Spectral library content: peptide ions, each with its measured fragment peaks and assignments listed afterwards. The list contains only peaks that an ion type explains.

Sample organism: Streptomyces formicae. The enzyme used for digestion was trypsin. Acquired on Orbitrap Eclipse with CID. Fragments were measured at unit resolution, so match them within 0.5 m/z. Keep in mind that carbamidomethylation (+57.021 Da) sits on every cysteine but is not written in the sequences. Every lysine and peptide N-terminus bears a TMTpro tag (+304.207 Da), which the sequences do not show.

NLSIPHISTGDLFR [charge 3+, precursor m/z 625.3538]
<pre>
419.23 = 3 "b1+"
435.28 = 20 "y3+"
436.25 = 3 "y3+ iso1"
483.86 = 73 "b6++"
523.27 = 8 "y9++"
540.32 = 29 "b7++"
571.80 = 100 "y10++"
583.86 = 11 "b8++"
590.35 = 15 "y5-NH3+"
601.37 = 16 "b3-H2O+"
607.30 = 9 "y5+"
619.34 = 11 "b3+"
704.49 = 7 "a4+"
708.32 = 11 "y6+"
709.30 = 4 "y6+ iso1"
714.45 = 19 "b4-H2O+"
720.34 = 16 "b11++"
732.48 = 97 "b4+"
733.44 = 19 "b4+ iso1"
776.95 = 4 "b12++"
795.42 = 64 "y7+"
796.40 = 17 "y7+ iso1"
850.41 = 3 "b13++"
908.46 = 39 "y8+"
909.43 = 15 "y8+ iso1"
966.54 = 3 "b6+"
1045.48 = 10 "y9+"
1046.52 = 4 "y9+ iso1"
1142.60 = 17 "y10+"
1143.56 = 7 "y10+ iso1"
</pre>
Conf.: 99%